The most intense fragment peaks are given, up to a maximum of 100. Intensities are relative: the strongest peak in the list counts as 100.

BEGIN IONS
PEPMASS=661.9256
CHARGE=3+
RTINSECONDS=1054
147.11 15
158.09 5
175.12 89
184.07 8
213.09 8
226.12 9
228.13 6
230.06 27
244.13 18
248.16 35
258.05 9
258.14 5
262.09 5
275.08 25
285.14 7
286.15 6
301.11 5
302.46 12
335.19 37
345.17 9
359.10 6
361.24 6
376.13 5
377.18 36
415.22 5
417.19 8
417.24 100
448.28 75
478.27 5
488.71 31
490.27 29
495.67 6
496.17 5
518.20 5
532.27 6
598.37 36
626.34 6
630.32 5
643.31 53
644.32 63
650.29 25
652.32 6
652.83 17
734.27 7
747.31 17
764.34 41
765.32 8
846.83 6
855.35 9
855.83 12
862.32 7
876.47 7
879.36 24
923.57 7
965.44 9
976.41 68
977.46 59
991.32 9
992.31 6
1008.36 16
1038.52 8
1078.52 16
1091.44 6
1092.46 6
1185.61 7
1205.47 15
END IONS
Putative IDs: {"C(+57.02)NTDC(+57.02)KNDPDNC(+57.02)ISDR": 0.99}
Mods: carbamidomethylation on C1, carbamidomethylation on C5 and carbamidomethylation on C12
Mass error: +1.7 ppm
Matched intensity: 40%
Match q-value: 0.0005
Protein match: Alpha-galactosidase (100117222, A0A7M7LJT6)
Species: Nasonia vitripennis
Precursor neutral mass: 1982.755 Da
Marked peaks:
158.09  y1-NH3
175.12  y1
258.05  b2-NH3
275.08  b2
359.10  b3-NH3
376.13  b3
377.18  y3
488.71  y8++
490.27  y4
495.67  b8-H2O++
496.17  b8-NH3++
518.20  DC(+57.02)KN internal
650.29  y5
747.31  y12++
764.34  y6
846.83  y14-NH3++
855.35  y14++
862.32  y7-NH3
879.36  y7
976.41  y8
991.32  b8-NH3
1008.36  b8
1091.44  y9
1205.47  y10

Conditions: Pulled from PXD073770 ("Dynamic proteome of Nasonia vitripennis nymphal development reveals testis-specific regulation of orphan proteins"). organism=Nasonia vitripennis. The proteins had been digested by trypsin. Source instrument: Q Exactive HF.